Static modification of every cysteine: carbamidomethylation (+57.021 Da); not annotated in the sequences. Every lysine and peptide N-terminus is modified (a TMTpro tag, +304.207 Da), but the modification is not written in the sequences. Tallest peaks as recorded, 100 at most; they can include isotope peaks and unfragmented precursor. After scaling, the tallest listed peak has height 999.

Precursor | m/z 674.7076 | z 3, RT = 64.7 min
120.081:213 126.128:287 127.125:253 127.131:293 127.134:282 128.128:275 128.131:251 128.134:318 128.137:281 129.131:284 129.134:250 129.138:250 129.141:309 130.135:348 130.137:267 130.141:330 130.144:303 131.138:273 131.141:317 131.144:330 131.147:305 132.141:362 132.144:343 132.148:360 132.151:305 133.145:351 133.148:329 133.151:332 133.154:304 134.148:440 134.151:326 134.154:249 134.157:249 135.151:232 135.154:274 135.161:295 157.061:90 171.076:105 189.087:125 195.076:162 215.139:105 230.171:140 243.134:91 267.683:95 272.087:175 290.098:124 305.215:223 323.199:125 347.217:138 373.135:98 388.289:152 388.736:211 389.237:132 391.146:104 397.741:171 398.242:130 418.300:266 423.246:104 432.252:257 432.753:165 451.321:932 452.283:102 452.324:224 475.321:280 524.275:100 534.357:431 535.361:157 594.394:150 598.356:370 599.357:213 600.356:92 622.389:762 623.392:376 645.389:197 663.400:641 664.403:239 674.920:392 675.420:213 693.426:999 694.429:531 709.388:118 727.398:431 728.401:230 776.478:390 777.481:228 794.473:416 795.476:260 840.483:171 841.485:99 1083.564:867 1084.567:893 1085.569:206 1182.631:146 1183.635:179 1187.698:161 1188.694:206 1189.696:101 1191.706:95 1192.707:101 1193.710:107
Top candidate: LGFATSSDVIEM[Oxidation]K (0.99)
Modified residues: oxidation on M12
Theoretical neutral mass: 2021.1000 Da
Precursor mass error: +0.5 ppm
Matched intensity: 83%
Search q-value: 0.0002
Species: Homo sapiens
Ion assignments:
b4 693.426
y1 451.321
b8 iso1 1084.567
b8 1083.564
b3 622.389
y3-CH4SO 663.400
b4 iso1 694.429
reporter ion 134.148
y2-CH4SO 534.357
y3 727.398
b5 794.473
b3 iso1 623.392
y2 598.356
reporter ion 132.141
reporter ion 132.148
reporter ion 133.145
reporter ion 130.135
reporter ion 132.144
reporter ion 133.151
reporter ion 131.144
reporter ion 130.141
reporter ion 133.148
reporter ion 134.151
reporter ion 128.134
reporter ion 131.141
reporter ion 129.141
reporter ion 132.151
reporter ion 131.147
reporter ion 133.154
reporter ion 130.144
reporter ion 135.161
reporter ion 127.131
reporter ion 126.128
reporter ion 129.131
reporter ion 127.134
reporter ion 128.137
b2 475.321
reporter ion 128.128
reporter ion 135.154
reporter ion 131.138
reporter ion 130.137
b1 418.300
b5 iso1 795.476
reporter ion 127.125
reporter ion 128.131
reporter ion 129.138
reporter ion 129.134
reporter ion 134.154
reporter ion 134.157
y3-CH4SO iso1 664.403
reporter ion 135.151
y3 iso1 728.401
y1 iso1 452.324
intact tag 305.215
imm F 120.081
y2 iso1 599.357
b8 iso2 1085.569
b9 iso1 1183.635
int. SSD-H2O 272.087
y4 840.483
y2-CH4SO iso1 535.361
a3 594.394
b9 1182.631
int. TS 189.087
int. SSD 290.098
y3-H2O 709.388
int. TS-H2O 171.076
int. IE-CO 215.139
int. TSSD 391.146
y4 iso1 841.485
y2 iso2 600.356
int. IE 243.134

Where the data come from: Organism(s): Homo sapiens. Sample conditions: material: cells. Protein digestion was performed with trypsin. Fragmentation = HCD.